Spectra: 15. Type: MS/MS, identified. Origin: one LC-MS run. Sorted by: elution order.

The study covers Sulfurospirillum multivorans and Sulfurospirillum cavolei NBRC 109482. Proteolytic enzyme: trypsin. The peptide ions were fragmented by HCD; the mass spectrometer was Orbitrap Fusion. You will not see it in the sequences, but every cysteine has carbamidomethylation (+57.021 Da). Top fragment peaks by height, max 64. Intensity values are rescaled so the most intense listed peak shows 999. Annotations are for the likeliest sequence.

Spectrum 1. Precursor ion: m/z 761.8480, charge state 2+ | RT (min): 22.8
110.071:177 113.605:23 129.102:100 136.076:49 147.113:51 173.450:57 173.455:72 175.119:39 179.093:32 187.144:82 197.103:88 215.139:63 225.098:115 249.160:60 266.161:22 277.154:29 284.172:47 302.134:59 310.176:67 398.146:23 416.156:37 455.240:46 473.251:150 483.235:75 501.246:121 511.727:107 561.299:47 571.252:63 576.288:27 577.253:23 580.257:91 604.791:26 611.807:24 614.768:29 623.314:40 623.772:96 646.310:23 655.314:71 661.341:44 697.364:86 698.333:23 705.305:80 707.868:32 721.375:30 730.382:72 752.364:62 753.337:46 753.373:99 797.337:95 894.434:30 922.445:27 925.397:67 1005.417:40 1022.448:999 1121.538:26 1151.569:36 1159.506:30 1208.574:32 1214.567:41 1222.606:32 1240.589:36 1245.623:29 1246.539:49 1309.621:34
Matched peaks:
mz,ion
175.119,y1
577.253,y4
797.337,y6
925.397,y7
1022.448,y8
511.727,y8 2+
1159.506,y9
580.257,y9 2+
1246.539,y10
623.772,y10 2+
705.305,y11 2+
277.154,b2
501.246,b4
1005.417,y8-NH3
614.768,y10-H2O 2+
483.235,b4-H2O
249.160,a2
473.251,a4
753.337,p-NH3 2+
197.103,int SH-CO
225.098,int SH
110.071,imm(H)
136.076,imm(Y)
Likeliest peptide: IYSHPQGYNQCR (99%)
Modifications: only the fixed ones | Chemical formula: C65H95N21O20S

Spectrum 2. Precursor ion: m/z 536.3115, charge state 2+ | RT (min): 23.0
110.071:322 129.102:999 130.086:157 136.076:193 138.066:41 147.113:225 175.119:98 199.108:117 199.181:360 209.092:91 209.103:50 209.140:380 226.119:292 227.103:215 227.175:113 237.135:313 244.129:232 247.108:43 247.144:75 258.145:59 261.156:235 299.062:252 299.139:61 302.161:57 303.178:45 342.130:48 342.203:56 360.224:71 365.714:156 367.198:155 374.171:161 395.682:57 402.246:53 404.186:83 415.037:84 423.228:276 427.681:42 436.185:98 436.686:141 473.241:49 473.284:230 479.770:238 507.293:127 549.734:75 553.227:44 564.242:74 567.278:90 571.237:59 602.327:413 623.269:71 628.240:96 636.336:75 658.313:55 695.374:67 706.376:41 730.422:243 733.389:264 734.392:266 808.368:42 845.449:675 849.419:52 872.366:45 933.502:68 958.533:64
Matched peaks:
mz,ion
175.119,y1
303.178,y2
402.246,y3
473.284,y4
602.327,y5
730.422,y6
365.714,y6 2+
845.449,y7
423.228,y7 2+
958.533,y8
479.770,y8 2+
227.175,b2
342.203,b3
199.181,a2
Likeliest peptide: LLDKEAVQR (99%)
Modifications: none | Chemical formula: C46H82N14O15
Apparently also in the isolation window: HVM(ox)EDKDPEFVNK [z=3] - y1 147.113, b2 237.135, y2 261.156, y3 360.224, y4 507.293, b5 628.240, y5 636.336, y6 733.389

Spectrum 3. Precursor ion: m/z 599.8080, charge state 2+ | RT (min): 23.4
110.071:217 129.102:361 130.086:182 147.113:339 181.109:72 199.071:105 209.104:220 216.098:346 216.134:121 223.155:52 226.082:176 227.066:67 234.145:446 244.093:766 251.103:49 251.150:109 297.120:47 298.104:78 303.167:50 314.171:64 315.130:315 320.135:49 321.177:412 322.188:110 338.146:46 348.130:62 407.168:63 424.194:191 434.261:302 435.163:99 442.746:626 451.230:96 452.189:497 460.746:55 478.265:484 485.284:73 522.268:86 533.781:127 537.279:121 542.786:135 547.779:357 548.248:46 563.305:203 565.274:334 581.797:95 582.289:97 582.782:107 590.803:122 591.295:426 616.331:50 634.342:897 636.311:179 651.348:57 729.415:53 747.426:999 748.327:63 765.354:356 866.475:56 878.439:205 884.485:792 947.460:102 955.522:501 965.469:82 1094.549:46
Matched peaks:
mz,ion
147.113,y1
234.145,y2
321.177,y3
434.261,y4
563.305,y5
634.342,y6
747.426,y7
884.485,y8
442.746,y8 2+
955.522,y9
478.265,y9 2+
542.786,y10 2+
244.093,b2
315.130,b3
452.189,b4
565.274,b5
636.311,b6
765.354,b7
878.439,b8
965.469,b9
129.102,y1-H2O
130.086,y1-NH3
216.134,y2-H2O
303.167,y3-H2O
616.331,y6-H2O
729.415,y7-H2O
866.475,y8-H2O
533.781,y10-H2O 2+
226.082,b2-H2O
227.066,b2-NH3
297.120,b3-H2O
298.104,b3-NH3
435.163,b4-NH3
548.248,b5-NH3
748.327,b7-NH3
947.460,b9-H2O
216.098,a2
424.194,a4
537.279,a5
590.803,p-H2O 2+
591.295,p-NH3 2+
181.109,int AH-CO
209.104,int AH
223.155,int HL-CO
251.150,int HL
314.171,int LAE
320.135,int EAH-H2O
322.188,int AHL
338.146,int EAH
451.230,int EAHL
110.071,imm(H)
Likeliest peptide: NEAHLAELSSK (99%)
Modifications: none | Chemical formula: C50H83N15O19

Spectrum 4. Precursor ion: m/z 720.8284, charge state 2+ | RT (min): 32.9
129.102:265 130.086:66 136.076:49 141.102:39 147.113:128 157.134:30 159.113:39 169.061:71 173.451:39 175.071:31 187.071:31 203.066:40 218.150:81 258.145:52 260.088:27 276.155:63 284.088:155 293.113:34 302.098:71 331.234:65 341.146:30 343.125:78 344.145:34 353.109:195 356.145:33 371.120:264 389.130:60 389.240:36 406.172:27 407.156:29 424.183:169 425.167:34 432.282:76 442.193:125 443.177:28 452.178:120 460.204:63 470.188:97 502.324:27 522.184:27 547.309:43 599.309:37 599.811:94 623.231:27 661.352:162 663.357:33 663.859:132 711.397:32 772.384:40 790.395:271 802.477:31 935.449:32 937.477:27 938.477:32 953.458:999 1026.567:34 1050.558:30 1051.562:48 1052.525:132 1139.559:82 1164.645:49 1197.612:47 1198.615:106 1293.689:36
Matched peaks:
mz,ion
147.113,y1
218.150,y2
331.234,y3
432.282,y4
547.309,y5
661.352,y6
790.395,y7
953.458,y8
1052.525,y9
1139.559,y10
187.071,b2
302.098,b3
389.130,b4
129.102,y1-H2O
130.086,y1-NH3
772.384,y7-H2O
935.449,y8-H2O
169.061,b2-H2O
284.088,b3-H2O
371.120,b4-H2O
470.188,b5-H2O
175.071,int DS-CO
203.066,int DS
260.088,int GDS
293.113,int YE
407.156,int YEN
522.184,int YEND
136.076,imm(Y)
Likeliest peptide: EGDSVYENDTLAK (99%)
Modifications: none | Chemical formula: C60H93N15O26
Apparently also in the isolation window: IKGDSHAVEILEK [z=2] - y2 276.155, y3 389.240, y4 502.324, b9 937.477, b10 1050.558, y11 1197.612

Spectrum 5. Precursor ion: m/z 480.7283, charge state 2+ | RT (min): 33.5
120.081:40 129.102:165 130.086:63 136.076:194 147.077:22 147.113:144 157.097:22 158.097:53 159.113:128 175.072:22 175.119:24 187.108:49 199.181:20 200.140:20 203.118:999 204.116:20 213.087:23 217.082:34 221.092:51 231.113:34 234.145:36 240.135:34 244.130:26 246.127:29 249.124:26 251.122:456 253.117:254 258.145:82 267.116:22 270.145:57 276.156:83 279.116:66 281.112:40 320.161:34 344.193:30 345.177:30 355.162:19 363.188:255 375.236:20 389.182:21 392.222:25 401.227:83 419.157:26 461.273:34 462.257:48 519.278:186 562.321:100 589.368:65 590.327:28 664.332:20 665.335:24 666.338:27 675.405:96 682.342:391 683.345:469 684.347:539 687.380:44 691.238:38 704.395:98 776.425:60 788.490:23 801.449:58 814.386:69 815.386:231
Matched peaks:
mz,ion
147.113,y1
276.156,y2
363.188,y3
462.257,y4
519.278,y5
682.342,y6
279.116,b2
129.102,y1-H2O
130.086,y1-NH3
258.145,y2-H2O
345.177,y3-H2O
664.332,y6-H2O
251.122,a2
244.130,int GVS
320.161,int YGV
120.081,imm(F)
136.076,imm(Y)
Likeliest peptide: FMYGVSEK (99%)
Modifications: none | Chemical formula: C44H65N9O13S

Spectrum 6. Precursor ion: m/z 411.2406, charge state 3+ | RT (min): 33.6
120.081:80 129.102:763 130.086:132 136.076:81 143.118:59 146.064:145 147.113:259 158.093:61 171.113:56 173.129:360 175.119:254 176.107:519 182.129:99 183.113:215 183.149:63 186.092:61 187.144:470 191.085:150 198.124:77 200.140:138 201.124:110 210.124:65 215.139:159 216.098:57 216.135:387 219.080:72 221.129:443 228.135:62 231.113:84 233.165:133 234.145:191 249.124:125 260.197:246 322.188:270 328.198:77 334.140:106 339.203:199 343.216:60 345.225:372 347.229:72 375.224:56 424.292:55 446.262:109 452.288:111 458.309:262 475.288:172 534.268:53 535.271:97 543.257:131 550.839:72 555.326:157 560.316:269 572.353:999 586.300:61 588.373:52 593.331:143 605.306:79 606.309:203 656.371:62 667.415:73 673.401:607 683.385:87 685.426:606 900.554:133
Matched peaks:
mz,ion
147.113,y1
234.145,y2
347.229,y3
475.288,y5
588.373,y6
685.426,y7
343.216,y7 2+
900.554,y9
550.839,y11 2+
219.080,b2
129.102,y1-H2O
130.086,y1-NH3
216.135,y2-H2O
201.124,y4-NH3 2+
667.415,y7-H2O
191.085,a2
339.203,int PIGA
452.288,int PIGAI
Likeliest peptide: MSISKPIGAISK (99%)
Modifications: none | Chemical formula: C54H98N14O16S
Apparently also in the isolation window: FTNLGIR [z=2] - y1 175.119, b2 249.124, y3 345.225, y4 458.309, y5 572.353, y6 673.401

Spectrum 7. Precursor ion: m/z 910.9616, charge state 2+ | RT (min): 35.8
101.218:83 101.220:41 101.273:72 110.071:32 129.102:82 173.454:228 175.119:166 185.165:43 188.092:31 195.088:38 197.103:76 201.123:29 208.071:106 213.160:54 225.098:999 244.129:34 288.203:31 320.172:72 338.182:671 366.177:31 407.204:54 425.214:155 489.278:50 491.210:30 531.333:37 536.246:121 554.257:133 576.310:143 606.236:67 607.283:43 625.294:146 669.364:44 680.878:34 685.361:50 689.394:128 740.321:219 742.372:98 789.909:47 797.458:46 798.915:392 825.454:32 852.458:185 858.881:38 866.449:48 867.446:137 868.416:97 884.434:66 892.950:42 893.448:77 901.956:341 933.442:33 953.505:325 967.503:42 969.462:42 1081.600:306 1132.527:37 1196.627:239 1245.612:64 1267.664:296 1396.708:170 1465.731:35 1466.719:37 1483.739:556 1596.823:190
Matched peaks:
mz,ion
175.119,y1
288.203,y2
489.278,y4
576.310,y5
689.394,y6
852.458,y7
953.505,y8
1081.600,y9
1196.627,y10
1267.664,y11
1396.708,y12
1483.739,y13
742.372,y13 2+
1596.823,y14
798.915,y14 2+
867.446,y15 2+
225.098,b2
338.182,b3
425.214,b4
554.257,b5
625.294,b6
740.321,b7
868.416,b8
969.462,b9
1132.527,b10
1245.612,b11
1465.731,y13-H2O
1466.719,y13-NH3
789.909,y14-H2O 2+
320.172,b3-H2O
407.204,b4-H2O
536.246,b5-H2O
607.283,b6-H2O
197.103,a2
901.956,p-H2O 2+
201.123,int LS
244.129,int DK
110.071,imm(H)
Likeliest peptide: SHLSEADKTYLSNSIR (99%)
Modifications: none | Chemical formula: C77H125N23O28

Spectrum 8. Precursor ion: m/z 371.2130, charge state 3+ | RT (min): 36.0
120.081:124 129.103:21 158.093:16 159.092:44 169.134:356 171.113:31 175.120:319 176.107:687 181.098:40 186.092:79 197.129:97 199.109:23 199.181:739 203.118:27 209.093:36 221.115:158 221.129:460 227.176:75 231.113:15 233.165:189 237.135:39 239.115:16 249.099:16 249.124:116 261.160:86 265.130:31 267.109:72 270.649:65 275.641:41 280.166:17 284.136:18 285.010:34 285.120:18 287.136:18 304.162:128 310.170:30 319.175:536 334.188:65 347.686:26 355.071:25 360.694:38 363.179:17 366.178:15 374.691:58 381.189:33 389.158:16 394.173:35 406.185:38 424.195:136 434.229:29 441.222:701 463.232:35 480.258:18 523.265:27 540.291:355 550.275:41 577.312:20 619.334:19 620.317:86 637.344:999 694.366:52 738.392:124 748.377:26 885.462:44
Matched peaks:
mz,ion
175.120,y1
304.162,y2
441.222,y3
221.115,y3 2+
540.291,y4
270.649,y4 2+
637.344,y5
319.175,y5 2+
738.392,y6
885.462,y7
227.176,b2
158.093,y1-NH3
287.136,y2-NH3
424.195,y3-NH3
523.265,y4-NH3
619.334,y5-H2O
620.317,y5-NH3
310.170,y5-H2O 2+
360.694,y6-H2O 2+
434.229,y7-H2O 2+
199.181,a2
169.134,int PV-CO
171.113,int TP-CO
181.098,int TP-H2O
197.129,int PV
199.109,int TP
221.129,int FT-CO
231.113,int FT-H2O
233.165,int IF-CO
237.135,int VH
239.115,int HE-CO
249.099,int HE-H2O
249.124,int FT
261.160,int IF
267.109,int HE
334.188,int PVH
366.178,int VHE
463.232,int PVHE
120.081,imm(F)
Likeliest peptide: LIFTPVHER (99%)
Modifications: none | Chemical formula: C52H82N14O13

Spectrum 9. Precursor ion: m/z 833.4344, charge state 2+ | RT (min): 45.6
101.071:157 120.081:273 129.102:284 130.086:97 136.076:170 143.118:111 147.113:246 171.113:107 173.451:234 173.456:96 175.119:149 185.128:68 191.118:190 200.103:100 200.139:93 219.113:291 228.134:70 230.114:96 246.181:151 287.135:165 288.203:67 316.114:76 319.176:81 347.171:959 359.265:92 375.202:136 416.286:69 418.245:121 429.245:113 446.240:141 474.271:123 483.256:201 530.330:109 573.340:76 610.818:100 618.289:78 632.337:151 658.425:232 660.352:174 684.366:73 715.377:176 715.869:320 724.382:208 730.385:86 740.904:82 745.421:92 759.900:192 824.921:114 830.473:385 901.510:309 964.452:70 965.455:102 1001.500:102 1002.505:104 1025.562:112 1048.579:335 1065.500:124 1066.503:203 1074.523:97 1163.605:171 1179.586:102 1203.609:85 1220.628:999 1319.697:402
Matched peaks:
mz,ion
147.113,y1
246.181,y2
359.265,y3
416.286,y4
530.330,y5
658.425,y6
830.473,y8
901.510,y9
1048.579,y10
1163.605,y11
1220.628,y12
610.818,y12 2+
1319.697,y13
660.352,y13 2+
724.382,y14 2+
759.900,y15 2+
219.113,b2
347.171,b3
446.240,b4
618.289,b6
129.102,y1-H2O
130.086,y1-NH3
1203.609,y12-NH3
715.377,y14-H2O 2+
715.869,y14-NH3 2+
191.118,a2
319.176,a3
418.245,a4
824.921,p-NH3 2+
143.118,int GL-CO
171.113,int GL
200.103,int AQ
200.139,int QV-CO
228.134,int QV
101.071,imm(Q)
120.081,imm(F)
Likeliest peptide: FAQVGDFAGDKNGLVK (99%)
Modifications: none | Chemical formula: C75H116N20O23

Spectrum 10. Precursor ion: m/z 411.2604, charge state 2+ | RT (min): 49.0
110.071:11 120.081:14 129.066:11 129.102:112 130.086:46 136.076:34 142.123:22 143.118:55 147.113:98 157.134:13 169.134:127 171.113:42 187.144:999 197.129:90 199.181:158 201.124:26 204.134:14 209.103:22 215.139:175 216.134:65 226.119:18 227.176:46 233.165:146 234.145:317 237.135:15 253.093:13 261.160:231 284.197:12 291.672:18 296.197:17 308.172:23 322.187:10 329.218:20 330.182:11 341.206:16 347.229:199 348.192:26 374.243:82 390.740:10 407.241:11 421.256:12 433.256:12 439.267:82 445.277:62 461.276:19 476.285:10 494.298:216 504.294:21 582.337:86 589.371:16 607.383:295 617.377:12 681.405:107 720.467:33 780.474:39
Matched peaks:
mz,ion
147.113,y1
234.145,y2
347.229,y3
494.298,y4
607.383,y5
720.467,y6
215.139,b2
129.102,y1-H2O
130.086,y1-NH3
216.134,y2-H2O
329.218,y3-H2O
476.285,y4-H2O
589.371,y5-H2O
197.129,b2-H2O
187.144,a2
199.181,int LI-CO
201.124,int LS
227.176,int LI
233.165,int IF-CO
261.160,int IF
330.182,int FLS-H2O
348.192,int FLS
374.243,int LIF
461.276,int IFLS
120.081,imm(F)
Likeliest peptide: TLIFLSK (99%)
Modifications: none | Chemical formula: C40H68N8O10

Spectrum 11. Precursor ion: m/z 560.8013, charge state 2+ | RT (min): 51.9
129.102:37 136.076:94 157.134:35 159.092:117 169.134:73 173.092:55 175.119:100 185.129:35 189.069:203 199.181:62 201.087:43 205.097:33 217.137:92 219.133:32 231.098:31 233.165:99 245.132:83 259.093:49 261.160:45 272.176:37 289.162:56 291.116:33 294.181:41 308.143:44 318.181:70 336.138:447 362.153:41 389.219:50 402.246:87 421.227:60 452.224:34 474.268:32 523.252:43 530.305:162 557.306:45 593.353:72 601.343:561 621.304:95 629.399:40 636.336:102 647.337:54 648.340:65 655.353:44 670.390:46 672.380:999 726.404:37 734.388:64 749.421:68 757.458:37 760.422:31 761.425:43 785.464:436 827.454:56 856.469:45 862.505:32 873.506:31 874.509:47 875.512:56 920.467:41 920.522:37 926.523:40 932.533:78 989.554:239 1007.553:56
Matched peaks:
mz,ion
175.119,y1
289.162,y2
402.246,y3
530.305,y4
601.343,y5
672.380,y6
785.464,y7
932.533,y8
989.554,y9
189.069,b2
336.138,b3
655.353,y6-NH3
308.143,a3
157.134,int LA-CO
185.129,int LA
205.097,int GF
233.165,int FL-CO
261.160,int FL
318.181,int GFL
389.219,int GFLA
Likeliest peptide: MGFLAAQLNR (99%)
Modifications: none | Chemical formula: C49H81N15O13S
Apparently also in the isolation window: ISYQEVLLR [z=2] - y5 629.399, y6 757.458, y7 920.522, y8 1007.553

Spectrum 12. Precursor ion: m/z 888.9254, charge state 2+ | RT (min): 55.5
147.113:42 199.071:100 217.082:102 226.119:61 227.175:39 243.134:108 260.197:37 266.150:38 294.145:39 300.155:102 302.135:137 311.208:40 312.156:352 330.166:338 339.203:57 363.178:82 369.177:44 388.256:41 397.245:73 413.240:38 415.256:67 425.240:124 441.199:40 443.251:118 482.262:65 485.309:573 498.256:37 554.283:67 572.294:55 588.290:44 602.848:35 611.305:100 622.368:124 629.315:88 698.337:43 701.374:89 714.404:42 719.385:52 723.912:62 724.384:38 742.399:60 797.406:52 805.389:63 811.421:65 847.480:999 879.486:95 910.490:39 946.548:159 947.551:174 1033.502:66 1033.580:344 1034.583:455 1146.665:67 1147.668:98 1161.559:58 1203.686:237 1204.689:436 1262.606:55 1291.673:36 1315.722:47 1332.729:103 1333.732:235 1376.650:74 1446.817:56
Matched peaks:
mz,ion
805.389,y6
1033.502,y8
1161.559,y9
1262.606,y10
1376.650,y11
302.135,b3
Likeliest peptide: SDVVNTQDICEEIVR (90%)
Modifications: only the fixed ones | Chemical formula: C72H121N21O29S
Apparently also in the isolation window: ESLLEGLSVPQHPGAIK [z=2] - y1 147.113, b2 217.082, y2 260.197, b3 330.166, y4 388.256, b4 443.251, y5 485.309, b5 572.294, y6 622.368, b6 629.315, b7 742.399, y8 847.480, y9 946.548, y10 1033.580, y11 1146.665, y12 1203.686, y13 1332.729

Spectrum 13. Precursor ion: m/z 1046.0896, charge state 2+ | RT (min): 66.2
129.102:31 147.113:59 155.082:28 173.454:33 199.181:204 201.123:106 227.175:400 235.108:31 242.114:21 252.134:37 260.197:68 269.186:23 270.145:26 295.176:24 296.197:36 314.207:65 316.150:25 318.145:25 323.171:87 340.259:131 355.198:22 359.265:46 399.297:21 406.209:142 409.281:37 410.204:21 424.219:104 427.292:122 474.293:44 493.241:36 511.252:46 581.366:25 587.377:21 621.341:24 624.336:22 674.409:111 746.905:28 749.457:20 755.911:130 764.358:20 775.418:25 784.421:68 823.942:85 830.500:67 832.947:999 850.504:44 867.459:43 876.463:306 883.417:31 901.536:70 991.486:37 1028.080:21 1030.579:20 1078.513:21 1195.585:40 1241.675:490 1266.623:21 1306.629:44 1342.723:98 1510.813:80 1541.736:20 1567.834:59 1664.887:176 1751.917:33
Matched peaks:
mz,ion
147.113,y1
260.197,y2
359.265,y3
474.293,y4
587.377,y5
674.409,y6
830.500,y8
901.536,y9
1030.579,y10
1241.675,y12
621.341,y12 2+
1342.723,y13
1510.813,y15
755.911,y15 2+
1567.834,y16
784.421,y16 2+
1664.887,y17
832.947,y17 2+
1751.917,y18
876.463,y18 2+
227.175,b2
340.259,b3
427.292,b4
581.366,b6
749.457,b8
850.504,b9
129.102,y1-H2O
746.905,y15-H2O 2+
775.418,y16-H2O 2+
823.942,y17-H2O 2+
867.459,y18-H2O 2+
409.281,b4-H2O
199.181,a2
399.297,a4
155.082,int PG
201.123,int IS
242.114,int SPG
252.134,int PGP
270.145,int PAT
296.197,int IIS-H2O
314.207,int IIS
316.150,int SLD
323.171,int PGPA
355.198,int ISPG
424.219,int PGPAT
Likeliest peptide: IIISPGPATPNEAGVSLDVIK (99%)
Modifications: none | Chemical formula: C94H159N23O30

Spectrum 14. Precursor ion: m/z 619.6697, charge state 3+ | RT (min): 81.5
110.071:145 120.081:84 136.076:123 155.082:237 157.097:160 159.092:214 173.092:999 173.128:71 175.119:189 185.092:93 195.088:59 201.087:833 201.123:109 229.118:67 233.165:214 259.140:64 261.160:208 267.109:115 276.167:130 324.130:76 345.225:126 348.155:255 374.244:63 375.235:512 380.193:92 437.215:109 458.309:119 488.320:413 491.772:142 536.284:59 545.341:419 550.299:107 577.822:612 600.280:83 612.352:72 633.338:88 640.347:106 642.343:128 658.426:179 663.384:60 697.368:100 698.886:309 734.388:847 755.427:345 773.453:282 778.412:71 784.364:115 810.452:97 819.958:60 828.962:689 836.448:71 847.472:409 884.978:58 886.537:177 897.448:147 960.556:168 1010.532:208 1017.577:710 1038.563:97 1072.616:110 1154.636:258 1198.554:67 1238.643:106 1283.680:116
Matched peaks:
mz,ion
175.119,y1
276.167,y2
375.235,y3
488.320,y4
734.388,y6
847.472,y7
960.556,y8
1017.577,y9
1154.636,y10
577.822,y10 2+
1283.680,y11
642.343,y11 2+
698.886,y12 2+
755.427,y13 2+
828.962,y14 2+
201.087,b2
348.155,b3
897.448,b8
1010.532,b9
1238.643,b11
259.140,y2-NH3
633.338,y11-H2O 2+
819.958,y14-H2O 2+
884.978,y15-NH3 2+
173.092,a2
173.128,int VT-CO
195.088,int HG
201.123,int VT
229.118,int ID
233.165,int FL-CO
261.160,int FL
267.109,int EH
324.130,int EHG
374.244,int FLL
380.193,int LEH
437.215,int LEHG
110.071,imm(H)
120.081,imm(F)
Likeliest peptide: AEFLLEHGLIDMIVTR (99%)
Modifications: none | Chemical formula: C84H137N21O24S

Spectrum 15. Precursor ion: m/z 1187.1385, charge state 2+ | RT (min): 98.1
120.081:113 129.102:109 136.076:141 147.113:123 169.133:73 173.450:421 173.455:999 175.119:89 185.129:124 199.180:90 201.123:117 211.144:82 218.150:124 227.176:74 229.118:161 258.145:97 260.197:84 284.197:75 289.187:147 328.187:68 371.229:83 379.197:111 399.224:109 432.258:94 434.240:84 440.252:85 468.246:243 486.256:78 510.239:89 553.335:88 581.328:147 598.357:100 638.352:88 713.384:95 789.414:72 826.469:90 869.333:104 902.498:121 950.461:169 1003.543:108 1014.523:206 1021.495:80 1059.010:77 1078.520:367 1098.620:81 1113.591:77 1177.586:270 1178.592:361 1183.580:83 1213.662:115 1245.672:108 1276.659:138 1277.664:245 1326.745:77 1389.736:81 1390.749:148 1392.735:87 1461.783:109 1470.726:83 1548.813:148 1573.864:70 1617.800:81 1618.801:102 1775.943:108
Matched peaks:
mz,ion
147.113,y1
218.150,y2
289.187,y3
950.461,y9
1021.495,y10
1078.520,y11
1177.586,y12
1276.659,y13
1389.736,y14
229.118,b2
399.224,b4
486.256,b5
713.384,b8
826.469,b9
129.102,y1-H2O
1014.523,y11-CH4SO
1113.591,y12-CH4SO
468.246,b5-H2O
581.328,b6-H2O
638.352,b7-H2O
201.123,a2
371.229,a4
258.145,int LGS
284.197,int LLG
1178.592,y12 iso1
Likeliest peptide: DLLGSIGGLSALVVGAGEM(ox)SQLAAK (99%)
Modifications: oxidation on M19 | Chemical formula: C102H177N27O35S